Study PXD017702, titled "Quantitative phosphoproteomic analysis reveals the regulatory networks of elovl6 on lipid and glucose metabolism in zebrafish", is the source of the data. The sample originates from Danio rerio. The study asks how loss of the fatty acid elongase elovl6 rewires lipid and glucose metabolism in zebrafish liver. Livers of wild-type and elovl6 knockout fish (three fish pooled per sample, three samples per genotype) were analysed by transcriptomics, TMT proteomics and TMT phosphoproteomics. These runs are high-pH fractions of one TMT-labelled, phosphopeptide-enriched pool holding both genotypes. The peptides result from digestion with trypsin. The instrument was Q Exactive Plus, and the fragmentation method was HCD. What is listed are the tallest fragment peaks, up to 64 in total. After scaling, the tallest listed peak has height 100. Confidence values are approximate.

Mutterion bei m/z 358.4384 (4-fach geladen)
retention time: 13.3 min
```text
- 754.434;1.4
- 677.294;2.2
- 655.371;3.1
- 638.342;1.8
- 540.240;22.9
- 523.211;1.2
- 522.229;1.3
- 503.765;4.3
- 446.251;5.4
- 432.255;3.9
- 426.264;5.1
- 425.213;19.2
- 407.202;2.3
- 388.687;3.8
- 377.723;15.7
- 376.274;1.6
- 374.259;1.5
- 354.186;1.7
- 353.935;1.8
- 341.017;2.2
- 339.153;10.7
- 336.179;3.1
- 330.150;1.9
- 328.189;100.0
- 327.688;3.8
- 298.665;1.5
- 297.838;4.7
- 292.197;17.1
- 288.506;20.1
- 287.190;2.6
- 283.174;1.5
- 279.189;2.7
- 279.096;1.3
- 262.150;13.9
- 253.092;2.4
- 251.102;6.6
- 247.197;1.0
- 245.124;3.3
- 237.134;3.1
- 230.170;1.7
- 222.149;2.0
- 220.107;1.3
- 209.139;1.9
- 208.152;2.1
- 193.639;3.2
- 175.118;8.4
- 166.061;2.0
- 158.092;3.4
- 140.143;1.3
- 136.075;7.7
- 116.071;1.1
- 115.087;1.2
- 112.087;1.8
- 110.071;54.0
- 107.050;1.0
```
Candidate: (tmt)-RGPDVHDYSR, 0.99
PTMs: a TMT 6/10/11-plex tag on the N-terminus
Monoisotopic mass: 1429.7265 Da
Bonds covered: 8 of 9
Interpreted peaks: 110.07 -> imm. H | 112.09 -> imm. R-NH3 | 136.08 -> imm. Y | 158.09 -> y1-NH3 | 175.12 -> y1 | 193.64 -> b1++ | 209.14 -> int VH-CO | 222.15 -> b2++ | 230.17 -> intact tag | 237.13 -> int VH | 245.12 -> y2-NH3 | 251.10 -> int YS | 253.09 -> int HD | 262.15 -> y2 | 279.10 -> int DY | 297.84 -> b6+++ | 328.19 -> b4++ | 330.15 -> y8+++ | 336.18 -> b7+++ | 339.15 -> y5++ | 353.94 -> precursor-H2O++++ | 354.19 -> precursor-H2O++++ M+1 | 377.72 -> b5++ | 388.69 -> y6++ | 407.20 -> y3-H2O | 425.21 -> y3 | 426.26 -> b2-NH3 | 446.25 -> b6++ | 503.77 -> b7++ | 522.23 -> y4-H2O | 523.21 -> y4-NH3 | 540.24 -> y4 | 638.34 -> b4-NH3 | 655.37 -> b4 | 677.29 -> y5 | 754.43 -> b5